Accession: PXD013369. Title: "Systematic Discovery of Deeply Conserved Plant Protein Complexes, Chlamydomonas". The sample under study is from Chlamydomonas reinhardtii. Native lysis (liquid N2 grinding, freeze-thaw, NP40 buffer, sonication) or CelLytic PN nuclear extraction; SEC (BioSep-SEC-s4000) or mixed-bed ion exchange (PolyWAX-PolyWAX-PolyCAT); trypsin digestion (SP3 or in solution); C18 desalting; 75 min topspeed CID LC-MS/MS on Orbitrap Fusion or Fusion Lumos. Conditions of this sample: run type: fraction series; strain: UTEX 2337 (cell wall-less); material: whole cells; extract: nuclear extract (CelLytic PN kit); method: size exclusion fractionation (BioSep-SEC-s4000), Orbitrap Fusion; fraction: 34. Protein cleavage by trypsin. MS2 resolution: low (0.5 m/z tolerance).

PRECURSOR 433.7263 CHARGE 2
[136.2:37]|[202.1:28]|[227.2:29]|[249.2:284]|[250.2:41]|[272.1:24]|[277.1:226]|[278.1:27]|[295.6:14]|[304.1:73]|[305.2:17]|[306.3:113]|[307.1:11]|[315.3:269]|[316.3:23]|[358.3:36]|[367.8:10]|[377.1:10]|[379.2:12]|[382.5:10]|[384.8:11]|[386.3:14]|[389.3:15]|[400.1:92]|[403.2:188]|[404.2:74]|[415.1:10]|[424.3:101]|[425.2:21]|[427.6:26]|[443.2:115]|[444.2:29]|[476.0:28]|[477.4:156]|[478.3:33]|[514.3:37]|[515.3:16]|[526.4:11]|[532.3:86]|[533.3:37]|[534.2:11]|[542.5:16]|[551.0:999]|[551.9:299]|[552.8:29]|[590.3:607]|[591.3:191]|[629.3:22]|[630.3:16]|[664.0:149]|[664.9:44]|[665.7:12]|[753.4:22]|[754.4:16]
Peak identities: 272.1 is y2 +PR | 443.2 is y4 +GN | 590.3 is y5 +F | 753.4 is y6 +Y | 277.1 is b2 +LY | 424.3 is b3 +F | 249.2 is a2 | 136.2 is imm(Y) | 425.2 is b3 M+1 | 444.2 is y4 M+1 | 591.3 is y5 M+1
Possible sequences:
- LYFGNPR	98%
Mods: none; Elemental formula: C41H59N11O10; Theoretical neutral mass: 865.4446 Da; Explained intensity: 34%; Backbone bonds with an ion: 4 of 6; Taxon: Chlamydomonas reinhardtii